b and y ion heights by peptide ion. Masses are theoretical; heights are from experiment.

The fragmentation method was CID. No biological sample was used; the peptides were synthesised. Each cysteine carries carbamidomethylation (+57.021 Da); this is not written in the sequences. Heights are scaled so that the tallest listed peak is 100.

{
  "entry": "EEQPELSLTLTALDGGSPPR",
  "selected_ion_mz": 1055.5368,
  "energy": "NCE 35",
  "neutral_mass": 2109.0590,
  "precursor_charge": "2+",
  "moz": [369.224,387.151,456.257,513.278,542.293,570.299,613.246,685.326,726.330,798.410,813.362,862.465,869.448,926.447,970.495,991.015,1027.494,1083.579,1140.578,1184.627,1241.626,1297.711,1312.663,1384.743,1425.747,1497.827,1540.774,1597.796,1626.870,1654.817,1723.922,1741.849],
  "ab": [52,5,13,6,2,42,4,50,18,51,9,33,63,39,100,3,28,42,22,83,16,37,12,68,20,17,11,3,4,7,65,41],
  "ion": ["y3","b3","y4","y5","y11++","y6","b5","y7","b6","y8","b7","y17++","y9","b8","y10","y19++","b9","y11","b10","y12","b11","y13","b12","y14","b13","y15","b14","b15","y16","b16","y17","b17"]
}

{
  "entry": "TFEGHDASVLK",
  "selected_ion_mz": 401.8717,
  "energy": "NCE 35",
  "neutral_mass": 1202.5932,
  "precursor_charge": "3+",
  "moz": [130.602,147.113,249.123,286.627,344.140,378.166,379.659,385.214,413.725,446.297,472.709,478.246,517.334,529.251,551.780,632.361],
  "ab": [1,2,13,1,2,1,1,4,9,2,8,100,2,3,30,2],
  "ion": ["y2++","y1","b2","b5++","b6++","b3","b7++","y7++","y8++","y4","b9++","y9++","y5","b10++","y10++","y6"]
}

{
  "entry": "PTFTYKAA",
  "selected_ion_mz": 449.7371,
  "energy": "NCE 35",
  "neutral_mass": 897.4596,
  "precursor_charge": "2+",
  "moz": [161.092,199.108,226.629,289.187,346.176,350.687,369.695,401.211,405.213,452.250,553.298,610.287,700.366,738.382,809.419],
  "ab": [13,39,2,7,27,56,4,5,73,3,53,9,100,25,9],
  "ion": ["y2","b2","y4++","y3","b3","y6++","b6++","y7++","b7++","y4","y5","b5","y6","b6","b7"]
}